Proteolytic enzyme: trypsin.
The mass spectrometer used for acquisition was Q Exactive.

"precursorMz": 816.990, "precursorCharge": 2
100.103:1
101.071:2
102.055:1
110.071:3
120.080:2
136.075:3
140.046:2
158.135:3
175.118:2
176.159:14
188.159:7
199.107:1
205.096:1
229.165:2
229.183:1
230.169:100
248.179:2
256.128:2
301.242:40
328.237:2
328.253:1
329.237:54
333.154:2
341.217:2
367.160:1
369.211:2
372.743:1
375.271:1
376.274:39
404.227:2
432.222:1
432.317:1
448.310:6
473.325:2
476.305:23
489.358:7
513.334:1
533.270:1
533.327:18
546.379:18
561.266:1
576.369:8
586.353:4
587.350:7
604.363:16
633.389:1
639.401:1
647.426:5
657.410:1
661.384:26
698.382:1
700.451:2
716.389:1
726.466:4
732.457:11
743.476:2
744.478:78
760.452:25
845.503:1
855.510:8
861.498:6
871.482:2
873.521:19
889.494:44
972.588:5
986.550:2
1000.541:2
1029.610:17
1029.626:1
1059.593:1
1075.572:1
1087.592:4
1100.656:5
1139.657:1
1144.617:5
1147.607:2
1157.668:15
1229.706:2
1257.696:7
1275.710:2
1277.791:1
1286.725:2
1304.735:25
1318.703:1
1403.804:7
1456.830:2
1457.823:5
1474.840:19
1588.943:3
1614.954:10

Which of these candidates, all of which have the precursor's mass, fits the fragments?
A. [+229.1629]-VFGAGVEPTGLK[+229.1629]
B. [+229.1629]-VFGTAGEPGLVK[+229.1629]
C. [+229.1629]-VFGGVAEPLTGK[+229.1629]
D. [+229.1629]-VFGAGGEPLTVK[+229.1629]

Select A ([+229.1629]-VFGAGVEPTGLK[+229.1629]).

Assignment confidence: 99%
Matched peaks: Imm-E = 102.06, Imm-F = 120.08, internal-PT = 199.11, internal-FG = 205.10, whole tag = 230.17, internal-PTG = 256.13, a1 = 301.24, b1 = 329.24, internal-FGAG = 333.15, internal-PTGL = 369.21, y1 = 376.27, a2 = 448.31, b2 = 476.31, y2 = 489.36, b3 = 533.33, y3 = 546.38, a4 = 576.37, b4-H2O = 586.35, b4 = 604.36, a5 = 633.39, y4 = 647.43, b5 = 661.38, y5-H2O = 726.47, a6 = 732.46, y5 = 744.48, b6 = 760.45, y6-H2O = 855.51, a7 = 861.50, b7-H2O = 871.48, y6 = 873.52, b7 = 889.49, y7 = 972.59, b8 = 986.55, y8 = 1029.61, a9 = 1059.59, b9 = 1087.59, y9 = 1100.66, y10-H2O = 1139.66, b10 = 1144.62, y10 = 1157.67, a11 = 1229.71, b11 = 1257.70, y11-H2O = 1286.73, y11 = 1304.74